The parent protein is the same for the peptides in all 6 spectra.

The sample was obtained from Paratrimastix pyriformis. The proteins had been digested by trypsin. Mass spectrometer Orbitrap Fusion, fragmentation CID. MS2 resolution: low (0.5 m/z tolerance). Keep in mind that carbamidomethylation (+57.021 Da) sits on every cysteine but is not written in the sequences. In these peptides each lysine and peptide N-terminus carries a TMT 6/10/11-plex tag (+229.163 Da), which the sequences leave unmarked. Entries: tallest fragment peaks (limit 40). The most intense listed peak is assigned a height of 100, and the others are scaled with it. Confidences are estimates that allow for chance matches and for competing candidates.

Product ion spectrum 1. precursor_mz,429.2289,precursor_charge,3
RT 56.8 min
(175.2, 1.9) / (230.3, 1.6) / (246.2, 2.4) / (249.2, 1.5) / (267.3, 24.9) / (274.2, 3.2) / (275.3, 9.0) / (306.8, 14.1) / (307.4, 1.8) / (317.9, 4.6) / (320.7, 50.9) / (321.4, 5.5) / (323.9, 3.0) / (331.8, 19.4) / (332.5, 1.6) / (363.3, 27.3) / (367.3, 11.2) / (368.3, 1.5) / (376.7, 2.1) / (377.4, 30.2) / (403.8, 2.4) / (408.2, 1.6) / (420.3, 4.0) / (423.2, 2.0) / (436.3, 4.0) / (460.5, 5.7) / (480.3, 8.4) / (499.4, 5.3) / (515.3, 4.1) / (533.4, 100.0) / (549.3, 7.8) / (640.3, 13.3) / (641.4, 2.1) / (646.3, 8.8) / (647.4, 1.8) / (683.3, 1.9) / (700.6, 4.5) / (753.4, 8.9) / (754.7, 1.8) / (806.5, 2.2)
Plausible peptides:
#1 HICIPTCR | firm, 99%
Annotated peaks:
(175.2, 1.9) unknown / (230.3, 1.6) unknown / (246.2, 2.4) unknown / (249.2, 1.5) unknown / (267.3, 24.9) y4++ / (274.2, 3.2) unknown / (275.3, 9.0) unknown / (306.8, 14.1) unknown / (307.4, 1.8) unknown / (317.9, 4.6) unknown / (320.7, 50.9) b3++ / (321.4, 5.5) unknown / (323.9, 3.0) y5++ / (331.8, 19.4) unknown / (332.5, 1.6) unknown / (363.3, 27.3) unknown / (367.3, 11.2) b1+ / (368.3, 1.5) b1+ 13C / (376.7, 2.1) unknown / (377.4, 30.2) b4++ / (403.8, 2.4) y6++ / (408.2, 1.6) unknown / (420.3, 4.0) unknown / (423.2, 2.0) unknown / (436.3, 4.0) y3+ / (460.5, 5.7) y7++ / (480.3, 8.4) b2+ / (499.4, 5.3) unknown / (515.3, 4.1) y4-H2O+ / (533.4, 100.0) y4+ / (549.3, 7.8) unknown / (640.3, 13.3) b3+ / (641.4, 2.1) b3+ 13C / (646.3, 8.8) y5+ / (647.4, 1.8) y5+ 13C / (683.3, 1.9) unknown / (700.6, 4.5) unknown / (753.4, 8.9) b4+ / (754.7, 1.8) unknown / (806.5, 2.2) y6+

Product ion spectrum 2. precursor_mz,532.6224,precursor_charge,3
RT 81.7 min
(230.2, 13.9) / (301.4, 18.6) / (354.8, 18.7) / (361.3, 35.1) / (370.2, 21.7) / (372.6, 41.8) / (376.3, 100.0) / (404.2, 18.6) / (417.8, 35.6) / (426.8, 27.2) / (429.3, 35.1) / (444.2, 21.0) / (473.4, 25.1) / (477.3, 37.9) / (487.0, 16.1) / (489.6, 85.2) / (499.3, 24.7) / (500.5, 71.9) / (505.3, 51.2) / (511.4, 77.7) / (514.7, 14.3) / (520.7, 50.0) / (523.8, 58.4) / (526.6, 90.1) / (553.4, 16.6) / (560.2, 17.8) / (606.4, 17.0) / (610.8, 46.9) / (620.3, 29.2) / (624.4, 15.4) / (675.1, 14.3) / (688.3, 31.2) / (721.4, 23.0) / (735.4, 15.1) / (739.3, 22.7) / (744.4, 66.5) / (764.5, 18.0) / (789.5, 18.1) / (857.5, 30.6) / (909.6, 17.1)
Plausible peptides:
#1 SGMPAALDM(ox)TK | firm, 99%
Annotated peaks:
(230.2, 13.9) unknown / (301.4, 18.6) unknown / (354.8, 18.7) unknown / (361.3, 35.1) unknown / (370.2, 21.7) y4++ / (372.6, 41.8) b6++ / (376.3, 100.0) y1+ / (404.2, 18.6) unknown / (417.8, 35.6) unknown / (426.8, 27.2) y5++ / (429.3, 35.1) b7++ / (444.2, 21.0) unknown / (473.4, 25.1) unknown / (477.3, 37.9) y2+ / (487.0, 16.1) b8++ / (489.6, 85.2) unknown / (499.3, 24.7) unknown / (500.5, 71.9) unknown / (505.3, 51.2) b3+ / (511.4, 77.7) unknown / (514.7, 14.3) unknown / (520.7, 50.0) unknown / (523.8, 58.4) unknown / (526.6, 90.1) precursor-H2O+++ / (553.4, 16.6) unknown / (560.2, 17.8) b9++ / (606.4, 17.0) y3-H2O+ / (610.8, 46.9) b10++ / (620.3, 29.2) unknown / (624.4, 15.4) y3+ / (675.1, 14.3) unknown / (688.3, 31.2) unknown / (721.4, 23.0) y4-H2O+ / (735.4, 15.1) unknown / (739.3, 22.7) y4+ / (744.4, 66.5) b6+ / (764.5, 18.0) unknown / (789.5, 18.1) unknown / (857.5, 30.6) b7+ / (909.6, 17.1) unknown

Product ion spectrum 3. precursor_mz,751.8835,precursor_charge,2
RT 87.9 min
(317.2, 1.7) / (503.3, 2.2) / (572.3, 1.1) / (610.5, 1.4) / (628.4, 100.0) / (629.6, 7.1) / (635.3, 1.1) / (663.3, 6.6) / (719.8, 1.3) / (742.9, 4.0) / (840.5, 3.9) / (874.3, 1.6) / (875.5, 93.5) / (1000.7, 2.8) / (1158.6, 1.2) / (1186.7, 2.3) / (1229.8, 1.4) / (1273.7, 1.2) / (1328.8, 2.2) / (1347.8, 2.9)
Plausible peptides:
#1 SWCPDPSVAVR | firm, 99%
Annotated peaks:
(317.2, 1.7) b1+ / (503.3, 2.2) b2+ / (572.3, 1.1) unknown / (610.5, 1.4) y6-H2O+ / (628.4, 100.0) y6+ / (629.6, 7.1) y6+ 13C / (635.3, 1.1) a3+ / (663.3, 6.6) b3+ / (719.8, 1.3) unknown / (742.9, 4.0) precursor-H2O++ / (840.5, 3.9) y8+ / (874.3, 1.6) unknown / (875.5, 93.5) b5+ / (1000.7, 2.8) y9+ / (1158.6, 1.2) b8+ / (1186.7, 2.3) y10+ / (1229.8, 1.4) unknown / (1273.7, 1.2) unknown / (1328.8, 2.2) b10+ / (1347.8, 2.9) unknown

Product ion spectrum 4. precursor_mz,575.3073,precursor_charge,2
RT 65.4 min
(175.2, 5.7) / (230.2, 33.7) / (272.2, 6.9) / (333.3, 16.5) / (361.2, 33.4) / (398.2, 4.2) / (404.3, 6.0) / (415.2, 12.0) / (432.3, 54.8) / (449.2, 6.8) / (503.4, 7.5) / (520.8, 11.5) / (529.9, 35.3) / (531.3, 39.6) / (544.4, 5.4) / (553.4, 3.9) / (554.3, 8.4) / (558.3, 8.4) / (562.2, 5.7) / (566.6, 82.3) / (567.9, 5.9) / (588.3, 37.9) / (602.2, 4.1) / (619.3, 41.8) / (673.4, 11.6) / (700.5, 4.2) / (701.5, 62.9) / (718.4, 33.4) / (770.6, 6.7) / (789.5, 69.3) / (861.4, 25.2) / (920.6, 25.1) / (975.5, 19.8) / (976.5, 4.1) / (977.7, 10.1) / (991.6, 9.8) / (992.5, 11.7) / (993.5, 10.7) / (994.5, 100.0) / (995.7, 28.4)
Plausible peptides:
#1 MAVGICNR | firm, 99%
Annotated peaks:
(175.2, 5.7) y1+ / (230.2, 33.7) unknown / (272.2, 6.9) y2-NH3+ / (333.3, 16.5) a1+ / (361.2, 33.4) b1+ / (398.2, 4.2) unknown / (404.3, 6.0) a2+ / (415.2, 12.0) b2-NH3+ / (432.3, 54.8) b2+ / (449.2, 6.8) y3+ / (503.4, 7.5) a3+ / (520.8, 11.5) unknown / (529.9, 35.3) unknown / (531.3, 39.6) b3+ / (544.4, 5.4) unknown / (553.4, 3.9) unknown / (554.3, 8.4) unknown / (558.3, 8.4) unknown / (562.2, 5.7) y4+ / (566.6, 82.3) precursor-H2O++ / (567.9, 5.9) unknown / (588.3, 37.9) b4+ / (602.2, 4.1) y5-NH3+ / (619.3, 41.8) y5+ / (673.4, 11.6) a5+ / (700.5, 4.2) unknown / (701.5, 62.9) b5+ / (718.4, 33.4) y6+ / (770.6, 6.7) unknown / (789.5, 69.3) y7+ / (861.4, 25.2) b6+ / (920.6, 25.1) unknown / (975.5, 19.8) b7+ / (976.5, 4.1) b7+ 13C / (977.7, 10.1) unknown / (991.6, 9.8) unknown / (992.5, 11.7) unknown / (993.5, 10.7) unknown / (994.5, 100.0) unknown / (995.7, 28.4) unknown

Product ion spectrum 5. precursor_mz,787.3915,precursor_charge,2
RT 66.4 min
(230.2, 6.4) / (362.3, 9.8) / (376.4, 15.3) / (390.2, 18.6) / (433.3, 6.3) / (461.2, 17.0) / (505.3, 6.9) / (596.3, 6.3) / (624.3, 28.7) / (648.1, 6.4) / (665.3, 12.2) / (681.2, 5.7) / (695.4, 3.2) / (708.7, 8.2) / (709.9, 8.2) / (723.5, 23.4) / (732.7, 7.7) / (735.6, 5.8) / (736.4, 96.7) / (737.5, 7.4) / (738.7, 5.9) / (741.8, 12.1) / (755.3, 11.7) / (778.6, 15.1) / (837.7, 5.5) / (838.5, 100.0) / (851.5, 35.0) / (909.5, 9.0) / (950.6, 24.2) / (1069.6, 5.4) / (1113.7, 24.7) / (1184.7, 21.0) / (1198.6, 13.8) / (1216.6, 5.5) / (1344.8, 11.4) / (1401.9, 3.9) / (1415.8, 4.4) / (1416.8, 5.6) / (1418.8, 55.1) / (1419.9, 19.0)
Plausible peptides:
#1 CAYVDACEK | firm, 99%
Annotated peaks:
(230.2, 6.4) unknown / (362.3, 9.8) a1+ / (376.4, 15.3) y1+ / (390.2, 18.6) b1+ / (433.3, 6.3) a2+ / (461.2, 17.0) b2+ / (505.3, 6.9) y2+ / (596.3, 6.3) a3+ / (624.3, 28.7) b3+ / (648.1, 6.4) unknown / (665.3, 12.2) y3+ / (681.2, 5.7) unknown / (695.4, 3.2) a4+ / (708.7, 8.2) unknown / (709.9, 8.2) unknown / (723.5, 23.4) b4+ / (732.7, 7.7) unknown / (735.6, 5.8) unknown / (736.4, 96.7) y4+ / (737.5, 7.4) y4+ 13C / (738.7, 5.9) unknown / (741.8, 12.1) unknown / (755.3, 11.7) unknown / (778.6, 15.1) precursor-H2O++ / (837.7, 5.5) unknown / (838.5, 100.0) b5+ / (851.5, 35.0) y5+ / (909.5, 9.0) b6+ / (950.6, 24.2) y6+ / (1069.6, 5.4) b7+ / (1113.7, 24.7) y7+ / (1184.7, 21.0) y8+ / (1198.6, 13.8) b8+ / (1216.6, 5.5) unknown / (1344.8, 11.4) unknown / (1401.9, 3.9) unknown / (1415.8, 4.4) unknown / (1416.8, 5.6) unknown / (1418.8, 55.1) unknown / (1419.9, 19.0) unknown

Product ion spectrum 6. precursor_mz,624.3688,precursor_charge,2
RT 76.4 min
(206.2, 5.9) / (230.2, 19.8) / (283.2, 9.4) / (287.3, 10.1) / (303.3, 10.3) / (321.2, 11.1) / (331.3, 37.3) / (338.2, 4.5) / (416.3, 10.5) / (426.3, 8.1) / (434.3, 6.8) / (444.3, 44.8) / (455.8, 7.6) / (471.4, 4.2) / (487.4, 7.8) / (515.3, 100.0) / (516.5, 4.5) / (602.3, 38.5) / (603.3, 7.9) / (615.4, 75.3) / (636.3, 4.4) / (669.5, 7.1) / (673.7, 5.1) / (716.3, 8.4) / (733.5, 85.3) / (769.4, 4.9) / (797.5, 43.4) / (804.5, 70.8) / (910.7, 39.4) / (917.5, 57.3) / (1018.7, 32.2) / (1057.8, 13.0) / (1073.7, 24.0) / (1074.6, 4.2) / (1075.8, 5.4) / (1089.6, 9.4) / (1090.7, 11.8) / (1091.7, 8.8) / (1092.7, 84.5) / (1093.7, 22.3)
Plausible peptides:
#1 TIAPGQLYR | firm, 99%
Annotated peaks:
(206.2, 5.9) unknown / (230.2, 19.8) unknown / (283.2, 9.4) unknown / (287.3, 10.1) unknown / (303.3, 10.3) a1+ / (321.2, 11.1) y2-NH3+ / (331.3, 37.3) b1+ / (338.2, 4.5) y2+ / (416.3, 10.5) a2+ / (426.3, 8.1) b2-H2O+ / (434.3, 6.8) y3-NH3+ / (444.3, 44.8) b2+ / (455.8, 7.6) unknown / (471.4, 4.2) unknown / (487.4, 7.8) a3+ / (515.3, 100.0) b3+ / (516.5, 4.5) b3+ 13C / (602.3, 38.5) unknown / (603.3, 7.9) unknown / (615.4, 75.3) precursor-H2O++ / (636.3, 4.4) y5+ / (669.5, 7.1) b5+ / (673.7, 5.1) unknown / (716.3, 8.4) unknown / (733.5, 85.3) y6+ / (769.4, 4.9) unknown / (797.5, 43.4) b6+ / (804.5, 70.8) y7+ / (910.7, 39.4) b7+ / (917.5, 57.3) y8+ / (1018.7, 32.2) unknown / (1057.8, 13.0) unknown / (1073.7, 24.0) b8+ / (1074.6, 4.2) b8+ 13C / (1075.8, 5.4) unknown / (1089.6, 9.4) unknown / (1090.7, 11.8) unknown / (1091.7, 8.8) unknown / (1092.7, 84.5) unknown / (1093.7, 22.3) unknown

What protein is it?
E3 ubiquitin-protein ligase HERC2 (PAPYR_6903, A0ABQ8UH86).